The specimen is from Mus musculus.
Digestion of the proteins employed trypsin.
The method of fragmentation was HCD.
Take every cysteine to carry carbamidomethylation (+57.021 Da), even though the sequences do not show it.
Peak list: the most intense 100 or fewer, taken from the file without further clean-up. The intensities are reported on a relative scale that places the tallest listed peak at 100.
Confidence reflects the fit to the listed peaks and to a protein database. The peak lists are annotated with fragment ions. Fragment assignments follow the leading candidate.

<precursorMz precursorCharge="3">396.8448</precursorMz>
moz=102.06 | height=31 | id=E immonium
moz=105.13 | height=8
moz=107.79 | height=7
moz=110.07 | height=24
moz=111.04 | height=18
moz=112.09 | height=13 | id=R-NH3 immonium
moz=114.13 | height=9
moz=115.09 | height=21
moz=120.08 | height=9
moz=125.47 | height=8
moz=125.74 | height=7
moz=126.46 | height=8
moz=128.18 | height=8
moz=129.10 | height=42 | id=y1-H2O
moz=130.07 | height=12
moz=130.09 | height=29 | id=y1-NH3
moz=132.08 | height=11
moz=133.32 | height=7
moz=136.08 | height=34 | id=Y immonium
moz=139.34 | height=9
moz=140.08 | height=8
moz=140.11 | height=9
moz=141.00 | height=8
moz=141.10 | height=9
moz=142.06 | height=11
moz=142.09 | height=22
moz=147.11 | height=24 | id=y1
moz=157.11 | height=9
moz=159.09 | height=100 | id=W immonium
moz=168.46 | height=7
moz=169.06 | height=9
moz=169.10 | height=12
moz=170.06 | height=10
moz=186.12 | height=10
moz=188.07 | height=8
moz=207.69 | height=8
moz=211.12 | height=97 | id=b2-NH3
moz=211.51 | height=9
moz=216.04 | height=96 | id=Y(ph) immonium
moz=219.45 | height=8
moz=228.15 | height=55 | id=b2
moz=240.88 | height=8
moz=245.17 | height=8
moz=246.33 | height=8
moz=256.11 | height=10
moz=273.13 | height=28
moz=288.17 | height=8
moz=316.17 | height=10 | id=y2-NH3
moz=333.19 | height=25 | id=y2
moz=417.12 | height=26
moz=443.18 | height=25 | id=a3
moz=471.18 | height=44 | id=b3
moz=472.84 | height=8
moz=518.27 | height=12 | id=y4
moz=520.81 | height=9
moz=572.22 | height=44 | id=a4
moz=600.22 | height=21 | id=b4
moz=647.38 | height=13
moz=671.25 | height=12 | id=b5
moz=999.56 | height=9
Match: ARY[Phospho]EAANWK
Conf.: firm
Modifications: phosphorylation on Y3; Elemental formula: C50H74N15O17P; Precursor error: +0.1 ppm; Bond coverage: 6 of 8; Taxon: Mus musculus; Order not fixed by the main ion series: A1-R2, A6-N7